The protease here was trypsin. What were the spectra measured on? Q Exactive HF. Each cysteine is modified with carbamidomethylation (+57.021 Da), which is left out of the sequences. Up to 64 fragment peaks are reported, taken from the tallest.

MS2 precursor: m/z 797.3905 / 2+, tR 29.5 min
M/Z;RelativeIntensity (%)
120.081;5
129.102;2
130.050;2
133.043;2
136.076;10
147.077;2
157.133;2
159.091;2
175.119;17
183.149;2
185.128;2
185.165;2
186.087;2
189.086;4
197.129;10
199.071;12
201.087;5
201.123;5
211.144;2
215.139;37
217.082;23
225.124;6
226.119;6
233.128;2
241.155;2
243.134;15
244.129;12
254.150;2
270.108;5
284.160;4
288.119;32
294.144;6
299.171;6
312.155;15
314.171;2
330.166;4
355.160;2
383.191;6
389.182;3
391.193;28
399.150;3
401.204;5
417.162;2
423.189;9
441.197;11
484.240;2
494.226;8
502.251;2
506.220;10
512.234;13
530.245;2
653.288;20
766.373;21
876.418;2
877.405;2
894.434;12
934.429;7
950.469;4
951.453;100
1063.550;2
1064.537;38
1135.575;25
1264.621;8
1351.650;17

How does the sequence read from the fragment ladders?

The neutral mass calculated from the precursor m/z 797.3905 and charge 2+ is 1592.766 Da.

Take water plus a proton (19.018) as the start and read the y series from the C-terminus:
y1 175.119: +156.101 = R
y3 391.193: +216.074 = a gap that could be D + T, or E + S
y4 506.220: +115.027 = D
y5 653.288: +147.068 = F
y6 766.373: +113.085 = L/I
y7 894.434: +128.061 = Q
y8 951.453: +57.019 = G
y9 1064.537: +113.084 = L/I
y10 1135.575: +71.038 = A
y11 1264.621: +129.046 = E
y12 1351.650: +87.029 = S
What is left from the last y ion to MH+: 242.12 = a gap that could be E + L/I, or K + N

Reading the b ions from the N-terminus, with a proton (1.007) as the start:
b2 243.134: +242.127 = a gap that could be E + L/I, or K + N
b3 330.166: +87.032 = S
b5 530.245: +200.079 = a gap that could be A + E

From these steps alone: [242.127 Da]SEALGQLFD[216.074 Da]R. I and L are not distinguished.

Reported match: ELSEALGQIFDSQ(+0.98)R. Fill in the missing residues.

The gap of 242.127 is EL, calculated 242.127.
The gap of 216.074 is SQ(+0.98), calculated 216.075.
The peptide's calculated mass is 1592.768 Da.

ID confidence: 0.98
Interpreted peaks: {"120.081": "immonium F", "157.133": "internal AL-CO", "175.119": "y1", "185.128": "internal AL", "186.087": "internal GQ", "189.086": "internal SE-CO", "199.071": "internal SE-H2O", "201.087": "internal EA", "201.123": "internal LS", "215.139": "a2", "217.082": "internal SE", "225.124": "b2-H2O", "243.134": "b2", "270.108": "internal SEA-H2O", "288.119": "internal SEA", "299.171": "internal LGQ", "312.155": "b3-H2O", "314.171": "internal EAL", "330.166": "b3", "391.193": "y3", "401.204": "internal LSEA", "441.197": "b4-H2O", "502.251": "a5", "506.220": "y4", "512.234": "b5-H2O", "530.245": "b5", "653.288": "y5", "766.373": "y6", "876.418": "y7-H2O", "877.405": "y7-NH3", "894.434": "y7", "934.429": "y8-NH3", "951.453": "y8", "1064.537": "y9", "1135.575": "y10", "1264.621": "y11", "1351.650": "y12"}